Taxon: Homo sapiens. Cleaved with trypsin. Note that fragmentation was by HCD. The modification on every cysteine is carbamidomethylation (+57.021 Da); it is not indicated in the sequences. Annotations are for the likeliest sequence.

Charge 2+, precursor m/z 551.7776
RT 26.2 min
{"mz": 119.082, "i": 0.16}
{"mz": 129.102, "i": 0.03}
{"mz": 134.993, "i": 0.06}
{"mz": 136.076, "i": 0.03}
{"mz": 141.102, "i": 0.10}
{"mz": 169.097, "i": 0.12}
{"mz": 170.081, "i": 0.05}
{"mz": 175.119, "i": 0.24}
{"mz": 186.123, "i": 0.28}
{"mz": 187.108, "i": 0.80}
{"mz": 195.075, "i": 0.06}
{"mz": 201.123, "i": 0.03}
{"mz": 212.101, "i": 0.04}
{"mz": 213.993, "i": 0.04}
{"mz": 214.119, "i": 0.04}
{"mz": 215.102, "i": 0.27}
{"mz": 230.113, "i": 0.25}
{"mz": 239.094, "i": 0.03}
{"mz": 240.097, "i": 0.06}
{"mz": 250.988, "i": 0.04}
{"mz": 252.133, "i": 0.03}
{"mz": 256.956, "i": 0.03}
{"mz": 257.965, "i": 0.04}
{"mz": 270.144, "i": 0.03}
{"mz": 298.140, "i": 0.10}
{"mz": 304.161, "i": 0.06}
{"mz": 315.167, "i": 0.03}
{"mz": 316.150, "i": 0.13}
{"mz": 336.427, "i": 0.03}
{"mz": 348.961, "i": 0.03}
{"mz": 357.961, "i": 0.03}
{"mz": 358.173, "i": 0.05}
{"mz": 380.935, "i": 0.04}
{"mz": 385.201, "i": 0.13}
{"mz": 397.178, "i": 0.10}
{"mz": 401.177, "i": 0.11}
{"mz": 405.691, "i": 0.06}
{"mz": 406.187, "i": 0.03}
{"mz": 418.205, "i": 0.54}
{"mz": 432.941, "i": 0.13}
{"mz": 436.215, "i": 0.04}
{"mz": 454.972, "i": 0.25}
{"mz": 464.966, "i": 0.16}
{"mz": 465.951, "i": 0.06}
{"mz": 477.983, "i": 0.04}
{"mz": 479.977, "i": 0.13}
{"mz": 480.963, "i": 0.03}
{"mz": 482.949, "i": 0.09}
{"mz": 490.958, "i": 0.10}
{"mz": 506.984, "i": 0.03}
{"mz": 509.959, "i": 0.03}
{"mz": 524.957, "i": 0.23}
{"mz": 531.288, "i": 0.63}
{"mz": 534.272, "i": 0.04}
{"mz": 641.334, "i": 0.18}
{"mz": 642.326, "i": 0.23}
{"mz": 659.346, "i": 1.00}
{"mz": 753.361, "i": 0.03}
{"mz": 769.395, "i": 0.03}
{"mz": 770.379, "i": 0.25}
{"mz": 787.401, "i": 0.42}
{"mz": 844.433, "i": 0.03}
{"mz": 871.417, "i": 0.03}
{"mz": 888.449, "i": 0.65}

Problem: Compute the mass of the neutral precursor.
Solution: 1101.541 Da, where the mass equals 2 times (m/z − 1.00728).

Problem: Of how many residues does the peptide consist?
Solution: Residues: 9.

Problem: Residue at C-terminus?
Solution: Arginine, R.

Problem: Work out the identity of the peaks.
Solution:
y5: 659.35
a2: 187.11
y7: 888.45
y4: 531.29
y3: 418.21
y6: 787.40
b2: 215.10
int. TQ: 230.11
y6-NH3: 770.38
y1: 175.12
y5-NH3: 642.33
y5-H2O: 641.33
y6-H2O 2+: 385.20
b3: 316.15
y3-NH3: 401.18
b3-H2O: 298.14
y2: 304.16
int. TQQ: 358.17
int. TQ-H2O: 212.10
y7-NH3 2+: 436.22
y6-H2O: 769.40
int. VT: 201.12

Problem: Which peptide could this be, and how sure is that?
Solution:
1) N[+0.9840]VTQQINER 99%

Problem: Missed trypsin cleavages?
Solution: Zero missed sites.

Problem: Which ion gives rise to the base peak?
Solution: At m/z 659.346: y5, corresponding to the last 5 residues (QINER), charge 1+.